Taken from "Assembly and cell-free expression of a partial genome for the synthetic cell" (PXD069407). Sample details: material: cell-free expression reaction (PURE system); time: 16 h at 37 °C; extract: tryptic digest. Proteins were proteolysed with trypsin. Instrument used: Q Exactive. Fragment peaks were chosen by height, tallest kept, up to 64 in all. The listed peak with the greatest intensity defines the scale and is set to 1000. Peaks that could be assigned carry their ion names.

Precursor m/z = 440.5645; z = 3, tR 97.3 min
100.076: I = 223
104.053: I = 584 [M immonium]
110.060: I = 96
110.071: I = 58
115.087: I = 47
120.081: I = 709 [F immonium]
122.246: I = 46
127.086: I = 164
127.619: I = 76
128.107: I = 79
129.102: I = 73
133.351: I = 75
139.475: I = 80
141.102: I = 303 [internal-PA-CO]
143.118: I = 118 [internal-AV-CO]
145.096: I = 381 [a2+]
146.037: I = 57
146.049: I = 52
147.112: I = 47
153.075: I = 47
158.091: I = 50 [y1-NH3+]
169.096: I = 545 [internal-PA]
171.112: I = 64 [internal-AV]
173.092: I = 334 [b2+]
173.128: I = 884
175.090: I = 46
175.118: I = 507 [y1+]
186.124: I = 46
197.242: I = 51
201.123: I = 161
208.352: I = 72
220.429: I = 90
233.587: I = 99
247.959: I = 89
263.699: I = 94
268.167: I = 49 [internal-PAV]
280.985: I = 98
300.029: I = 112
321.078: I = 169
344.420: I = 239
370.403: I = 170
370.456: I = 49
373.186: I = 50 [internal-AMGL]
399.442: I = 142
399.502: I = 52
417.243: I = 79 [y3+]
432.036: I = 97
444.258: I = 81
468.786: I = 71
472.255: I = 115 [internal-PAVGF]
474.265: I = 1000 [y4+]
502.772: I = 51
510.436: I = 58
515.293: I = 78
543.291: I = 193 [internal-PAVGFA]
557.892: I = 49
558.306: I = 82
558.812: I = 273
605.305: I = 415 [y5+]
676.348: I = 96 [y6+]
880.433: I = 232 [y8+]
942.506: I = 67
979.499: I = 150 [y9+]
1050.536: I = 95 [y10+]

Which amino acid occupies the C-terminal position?
Arginine, symbol R.

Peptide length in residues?
Peptide length = 13 residues.

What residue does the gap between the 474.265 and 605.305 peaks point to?
The distance between the peaks is 131.040, which fits the residue mass of methionine (M), 131.040.

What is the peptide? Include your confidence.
{"ATPAVGFAMGLER": "99%"}

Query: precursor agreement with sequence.
Referenced to the computed m/z of 440.5641, the error is +1.0 ppm.

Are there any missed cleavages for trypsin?
No site was missed.